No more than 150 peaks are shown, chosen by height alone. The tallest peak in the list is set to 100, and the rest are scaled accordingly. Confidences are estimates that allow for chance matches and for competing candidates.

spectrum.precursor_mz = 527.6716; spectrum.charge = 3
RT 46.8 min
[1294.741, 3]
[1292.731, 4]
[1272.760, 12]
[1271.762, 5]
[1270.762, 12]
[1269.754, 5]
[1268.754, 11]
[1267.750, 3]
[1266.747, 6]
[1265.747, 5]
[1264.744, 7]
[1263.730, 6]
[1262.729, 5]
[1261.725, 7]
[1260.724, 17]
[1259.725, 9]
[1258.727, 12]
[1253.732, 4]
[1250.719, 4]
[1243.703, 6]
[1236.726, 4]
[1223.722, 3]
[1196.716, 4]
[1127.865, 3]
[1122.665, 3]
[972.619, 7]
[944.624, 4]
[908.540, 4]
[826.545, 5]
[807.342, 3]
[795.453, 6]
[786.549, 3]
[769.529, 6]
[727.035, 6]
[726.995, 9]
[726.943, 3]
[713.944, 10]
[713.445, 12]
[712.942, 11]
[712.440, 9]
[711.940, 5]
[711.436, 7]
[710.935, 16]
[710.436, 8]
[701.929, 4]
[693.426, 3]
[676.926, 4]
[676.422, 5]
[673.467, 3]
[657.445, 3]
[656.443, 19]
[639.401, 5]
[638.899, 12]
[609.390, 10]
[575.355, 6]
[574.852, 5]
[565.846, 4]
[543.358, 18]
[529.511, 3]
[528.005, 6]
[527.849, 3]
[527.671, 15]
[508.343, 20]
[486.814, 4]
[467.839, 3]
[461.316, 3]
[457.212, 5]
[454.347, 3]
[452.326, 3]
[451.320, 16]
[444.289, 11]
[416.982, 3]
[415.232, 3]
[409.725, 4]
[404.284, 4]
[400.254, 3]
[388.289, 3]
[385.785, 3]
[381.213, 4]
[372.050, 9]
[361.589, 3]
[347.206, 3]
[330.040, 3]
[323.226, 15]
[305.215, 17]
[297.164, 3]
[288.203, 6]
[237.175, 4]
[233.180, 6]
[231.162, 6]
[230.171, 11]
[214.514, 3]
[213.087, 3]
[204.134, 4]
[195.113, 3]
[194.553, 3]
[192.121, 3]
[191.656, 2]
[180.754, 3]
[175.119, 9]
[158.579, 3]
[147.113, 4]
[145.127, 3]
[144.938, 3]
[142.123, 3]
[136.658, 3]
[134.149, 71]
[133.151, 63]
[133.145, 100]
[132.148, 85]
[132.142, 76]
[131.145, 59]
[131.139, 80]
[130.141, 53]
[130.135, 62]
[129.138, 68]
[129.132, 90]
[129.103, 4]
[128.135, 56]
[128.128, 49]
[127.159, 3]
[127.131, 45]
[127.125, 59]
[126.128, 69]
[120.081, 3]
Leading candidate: (tmtpro)-RVLLGETGK(tmtpro)
Estimated probability: 99%
Modifications: a TMTpro tag on the N-terminus and a TMTpro tag on K9
Backbone bonds with an ion: 6 of 8
Source protein: Small ribosomal subunit protein uS17 (Rps11, P62281)
Species: Mus musculus
Neutral mass: 1579.993 Da
Stretches of unproven order: V2-L3, G5-E6
What each peak is: y1 +K(tmtpro) (451.320) | y2 +G (508.343) | y3 +T (609.390) | y5 +GE (795.453) | y6 +L (908.540) | b1 +(tmtpro)-R (461.316) | b1^2 (231.162) | b3 +VL (673.467) | b4 +L (786.549) | b6 +GE (972.619) | b6^2 (486.814) | b8^2 +TG (565.846) | b2-17 (543.358) | b3-17 (656.443) | b4-17 (769.529) | b5-17 (826.545) | a6 (944.624) | parent^3 (527.671) | cleaved tag (305.215) | reporter (126.128) | reporter (127.125) | reporter (127.131) | reporter (128.128) | reporter (128.135) | reporter (129.132) | reporter (129.138) | reporter (130.135) | reporter (130.141) | reporter (131.139) | reporter (131.145) | reporter (132.142) | reporter (132.148) | reporter (133.145) | reporter (133.151) | reporter (134.149) | y1 iso1 (452.326) | parent^3 iso1 (528.005) | b3-17 iso1 (657.445)

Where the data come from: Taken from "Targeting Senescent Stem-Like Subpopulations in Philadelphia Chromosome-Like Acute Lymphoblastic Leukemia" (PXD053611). The sample was prepared from Mus musculus. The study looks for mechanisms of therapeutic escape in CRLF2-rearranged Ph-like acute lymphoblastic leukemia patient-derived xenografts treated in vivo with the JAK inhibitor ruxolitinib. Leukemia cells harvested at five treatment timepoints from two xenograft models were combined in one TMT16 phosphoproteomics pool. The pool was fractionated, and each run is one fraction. The sample: run type: fraction series; material: leukemia cells from xenograft; health: CRLF2-rearranged Ph-like B-cell acute lymphoblastic leukemia; treatment: ruxolitinib in vivo; extract: TiO2 phosphopeptide enrichment; mixed channels: ruxolitinib 0, 3, 7, 28, 56 days in two xenograft models; fraction: 4. The digestion used trypsin. Precursors were fragmented using HCD; instrument: Q Exactive HF.